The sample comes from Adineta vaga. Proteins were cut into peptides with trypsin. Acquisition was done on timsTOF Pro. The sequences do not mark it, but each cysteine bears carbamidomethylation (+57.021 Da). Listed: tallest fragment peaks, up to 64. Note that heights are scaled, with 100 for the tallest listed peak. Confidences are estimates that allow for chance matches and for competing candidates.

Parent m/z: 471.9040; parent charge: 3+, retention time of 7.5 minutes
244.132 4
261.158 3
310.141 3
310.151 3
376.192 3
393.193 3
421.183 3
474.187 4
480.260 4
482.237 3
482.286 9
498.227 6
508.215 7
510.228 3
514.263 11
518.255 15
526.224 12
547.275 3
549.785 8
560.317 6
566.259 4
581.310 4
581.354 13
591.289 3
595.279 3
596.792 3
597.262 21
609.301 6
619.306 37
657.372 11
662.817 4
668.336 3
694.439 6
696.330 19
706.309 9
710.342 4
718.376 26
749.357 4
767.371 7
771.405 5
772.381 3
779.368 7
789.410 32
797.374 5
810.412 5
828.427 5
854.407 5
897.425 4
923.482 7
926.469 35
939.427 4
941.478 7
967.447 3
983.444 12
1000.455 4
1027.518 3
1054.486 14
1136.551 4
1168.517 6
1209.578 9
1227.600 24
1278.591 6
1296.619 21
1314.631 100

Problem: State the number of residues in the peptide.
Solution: Length: 14 residues.

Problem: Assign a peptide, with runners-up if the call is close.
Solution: VSEATHAVTGEANK
How sure: confident

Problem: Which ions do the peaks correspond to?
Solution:
  261.158 y(2)
  518.255 y(5)
  619.306 y(6)
  718.376 y(7)
  789.410 y(8)
  926.469 y(9)
  1027.518 y(10)
  514.263 y(10)++
  549.785 y(11)++
  1227.600 y(12)
  1314.631 y(13)
  696.330 b(7)
  244.132 y(2)-NH3
  771.405 y(8)-H2O
  772.381 y(8)-NH3
  1209.578 y(12)-H2O
  1296.619 y(13)-H2O
  668.336 a(7)
  310.151 int(ATH)

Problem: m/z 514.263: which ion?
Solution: The ion y(10)++ accounts for m/z 514.263: the last 10 residues (THAVTGEANK), charge 2+.

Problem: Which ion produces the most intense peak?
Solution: m/z 1314.631 is due to y(13), that is, the last 13 residues (SEATHAVTGEANK), charge 1+.

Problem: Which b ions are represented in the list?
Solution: b7.